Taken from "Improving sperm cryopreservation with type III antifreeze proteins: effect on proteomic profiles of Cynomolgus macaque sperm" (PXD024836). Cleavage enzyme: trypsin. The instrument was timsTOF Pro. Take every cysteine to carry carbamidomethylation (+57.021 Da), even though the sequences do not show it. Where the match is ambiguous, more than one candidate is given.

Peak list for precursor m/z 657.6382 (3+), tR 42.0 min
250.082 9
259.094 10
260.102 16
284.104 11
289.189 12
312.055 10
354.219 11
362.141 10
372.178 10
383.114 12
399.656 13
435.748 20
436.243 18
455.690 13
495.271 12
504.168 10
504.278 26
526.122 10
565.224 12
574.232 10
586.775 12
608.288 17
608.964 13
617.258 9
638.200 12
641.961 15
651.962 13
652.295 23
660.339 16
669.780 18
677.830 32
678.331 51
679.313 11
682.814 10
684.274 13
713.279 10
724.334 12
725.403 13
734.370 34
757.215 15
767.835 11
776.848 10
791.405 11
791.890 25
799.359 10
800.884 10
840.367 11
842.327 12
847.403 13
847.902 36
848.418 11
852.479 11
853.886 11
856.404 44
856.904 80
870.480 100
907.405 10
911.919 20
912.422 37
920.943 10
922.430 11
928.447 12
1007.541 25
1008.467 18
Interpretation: MQEDLESMHPLLEEAAK, 90%
Mods: none
Chemical formula: C83H135N21O30S2
Calculated mass: 1969.9125 Da
Intensity explained: 58%
Cleavages seen: 8 of 16
Neutral mass: 1969.893 Da
Stretches of unproven order: M1-Q2, E6-M8, P10-L11, L12-E14, A15-K17
Peak assignments:
260.102 → b_2
289.189 → y_3
435.748 → y_8++
495.271 → y_9-H2O++
504.168 → b_4
504.278 → y_9++
617.258 → b_5
651.962 → prec-NH3+++
652.295 → prec-NH3+++ isotope
660.339 → y_6
677.830 → y_12++
678.331 → y_12++ isotope
734.370 → y_13++
791.890 → y_14++
847.403 → y_15-H2O++
847.902 → y_15-NH3++
852.479 → y_8-H2O
856.404 → y_15++
856.904 → y_15++ isotope
870.480 → y_8
911.919 → y_16-NH3++
912.422 → y_16-NH3++ isotope
1007.541 → y_9